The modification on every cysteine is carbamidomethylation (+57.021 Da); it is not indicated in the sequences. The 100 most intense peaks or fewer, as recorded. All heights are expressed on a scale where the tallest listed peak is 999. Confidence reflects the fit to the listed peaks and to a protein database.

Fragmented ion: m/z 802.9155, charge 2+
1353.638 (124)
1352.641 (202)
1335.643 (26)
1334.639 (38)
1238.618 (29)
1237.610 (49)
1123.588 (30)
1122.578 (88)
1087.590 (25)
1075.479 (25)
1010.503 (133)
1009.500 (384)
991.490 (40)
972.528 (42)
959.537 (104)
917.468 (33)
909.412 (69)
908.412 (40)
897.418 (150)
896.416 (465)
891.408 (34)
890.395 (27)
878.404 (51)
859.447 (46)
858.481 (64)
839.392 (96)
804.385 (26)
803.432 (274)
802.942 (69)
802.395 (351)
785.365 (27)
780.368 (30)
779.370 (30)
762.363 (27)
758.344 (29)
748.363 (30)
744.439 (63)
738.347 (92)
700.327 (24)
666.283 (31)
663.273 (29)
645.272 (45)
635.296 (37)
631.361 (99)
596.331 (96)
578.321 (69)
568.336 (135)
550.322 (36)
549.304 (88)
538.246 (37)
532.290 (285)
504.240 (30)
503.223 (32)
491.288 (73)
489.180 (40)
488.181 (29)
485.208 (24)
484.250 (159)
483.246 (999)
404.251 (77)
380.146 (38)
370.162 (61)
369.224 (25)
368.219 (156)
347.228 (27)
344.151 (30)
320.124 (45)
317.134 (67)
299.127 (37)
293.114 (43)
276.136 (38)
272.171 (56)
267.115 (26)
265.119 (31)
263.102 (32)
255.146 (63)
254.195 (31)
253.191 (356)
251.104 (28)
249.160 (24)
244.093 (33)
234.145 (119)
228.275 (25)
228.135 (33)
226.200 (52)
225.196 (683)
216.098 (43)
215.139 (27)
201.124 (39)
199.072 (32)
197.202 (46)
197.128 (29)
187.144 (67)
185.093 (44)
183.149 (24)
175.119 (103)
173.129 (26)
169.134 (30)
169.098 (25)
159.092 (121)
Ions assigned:
234.145 → y2
347.228 → y3
404.251 → y4
491.288 → y5
578.321 → y6
738.347 → y7
839.392 → y8
896.416 → y9
1009.500 → y10
1122.578 → y11
1237.610 → y12
1352.641 → y13
253.191 → b2
368.219 → b3
483.246 → b4
596.331 → b5
878.404 → y9-H2O
991.490 → y10-H2O
1334.639 → y13-H2O
225.196 → a2
568.336 → a5
173.129 → int(IS-CO)
201.124 → int(IS)
226.200 → a2 13C
254.195 → b2 13C
369.224 → b3 13C
484.250 → b4 13C
897.418 → y9 13C
1010.503 → y10 13C
1123.588 → y11 13C
1238.618 → y12 13C
1335.643 → y13-H2O 13C
1353.638 → y13 13C
Possible sequences:
#1 (+26.02)-ILDDILGTCSSGISK, highly likely, 85%
Share of listed intensity explained: 59%
Bond coverage: 12 of 14
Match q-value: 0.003
Observed mass: 1603.816 Da
Order not fixed by the main ion series: I1-L2, S14-K15

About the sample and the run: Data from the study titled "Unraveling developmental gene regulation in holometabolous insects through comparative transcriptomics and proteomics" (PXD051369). Sample origin: Bombyx mori. The sample: material: whole animal; time: egg, freshly laid (white); stage: egg. Cleavage enzyme: trypsin. Instrument: Orbitrap Exploris 480, HCD.